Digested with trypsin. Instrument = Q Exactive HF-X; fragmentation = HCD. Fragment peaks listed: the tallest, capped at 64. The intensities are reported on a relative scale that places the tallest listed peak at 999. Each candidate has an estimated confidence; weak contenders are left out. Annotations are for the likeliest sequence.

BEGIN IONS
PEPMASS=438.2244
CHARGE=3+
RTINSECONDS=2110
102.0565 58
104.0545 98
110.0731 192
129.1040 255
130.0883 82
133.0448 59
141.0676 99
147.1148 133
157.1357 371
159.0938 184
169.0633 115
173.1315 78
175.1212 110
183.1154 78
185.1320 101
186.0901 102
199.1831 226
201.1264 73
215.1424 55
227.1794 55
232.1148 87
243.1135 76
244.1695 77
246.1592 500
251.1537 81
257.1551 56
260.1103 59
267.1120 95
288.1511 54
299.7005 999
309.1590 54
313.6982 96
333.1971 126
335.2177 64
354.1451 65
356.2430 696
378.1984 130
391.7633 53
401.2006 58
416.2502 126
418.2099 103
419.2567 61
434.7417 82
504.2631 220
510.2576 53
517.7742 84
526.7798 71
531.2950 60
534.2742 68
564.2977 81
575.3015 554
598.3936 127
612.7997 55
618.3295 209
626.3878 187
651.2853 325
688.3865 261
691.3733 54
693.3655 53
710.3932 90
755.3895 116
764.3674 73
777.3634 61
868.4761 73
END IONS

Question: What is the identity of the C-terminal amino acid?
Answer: R (arginine).

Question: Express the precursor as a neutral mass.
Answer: (m/z − 1.00728) × 3 = 1311.651 Da.

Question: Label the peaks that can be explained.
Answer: 110.0731 (immonium H), 133.0448 (immonium C(cam)), 169.0633 (b2-NH3), 175.1212 (y1), 186.0901 (b2), 246.1592 (y2), 378.1984 (y7²⁺), 418.2099 (y4), 434.7417 (y8²⁺), 510.2576 (internal C[Carbamidomethyl]VLH), 531.2950 (y5), 564.2977 (y10²⁺), 612.7997 (y11-NH3²⁺), 618.3295 (y6), 755.3895 (y7), 764.3674 (b7-H2O), 868.4761 (y8)

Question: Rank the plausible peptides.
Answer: ANC[Carbamidomethyl]VLHSIGDAR (prob. 0.99)
Apparently also in the isolation window: MRKPIIAGNWK (3+), giving 147.1148 (y1), 288.1511 (b2), 333.1971 (y2), 416.2502 (b3), 504.2631 (y4), 575.3015 (y5), 626.3878 (b5), 688.3865 (y6)